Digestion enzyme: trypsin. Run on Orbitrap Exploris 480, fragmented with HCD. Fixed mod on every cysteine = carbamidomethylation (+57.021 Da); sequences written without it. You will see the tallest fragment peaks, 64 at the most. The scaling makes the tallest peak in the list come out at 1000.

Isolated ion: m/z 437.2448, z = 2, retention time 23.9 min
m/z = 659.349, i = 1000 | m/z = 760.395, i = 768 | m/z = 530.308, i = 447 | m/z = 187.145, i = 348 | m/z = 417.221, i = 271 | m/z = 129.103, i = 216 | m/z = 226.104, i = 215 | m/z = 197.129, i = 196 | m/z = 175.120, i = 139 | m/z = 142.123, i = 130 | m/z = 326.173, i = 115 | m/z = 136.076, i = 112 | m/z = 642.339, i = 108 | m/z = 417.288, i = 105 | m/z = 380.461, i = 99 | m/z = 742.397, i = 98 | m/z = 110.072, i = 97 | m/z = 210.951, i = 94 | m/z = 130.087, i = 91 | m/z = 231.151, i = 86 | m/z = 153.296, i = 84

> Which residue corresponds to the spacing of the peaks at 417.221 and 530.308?
The match is leucine or isoleucine (L/I): gap 113.087, residue mass 113.084.

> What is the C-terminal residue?
R, that is, arginine.

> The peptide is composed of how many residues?
7 residues in total.

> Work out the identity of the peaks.
175.120 -> y1; 417.221 -> y3; 530.308 -> y4; 659.349 -> y5; 760.395 -> y6; 742.397 -> y6-H2O; 197.129 -> b2-H2O; 326.173 -> b3-H2O; 187.145 -> a2

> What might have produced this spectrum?
LTELNQR
Confidence in the match: 99%
Also possible: -

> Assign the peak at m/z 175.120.
At m/z 175.120: y1, corresponding to the last residue (R), charge 1+.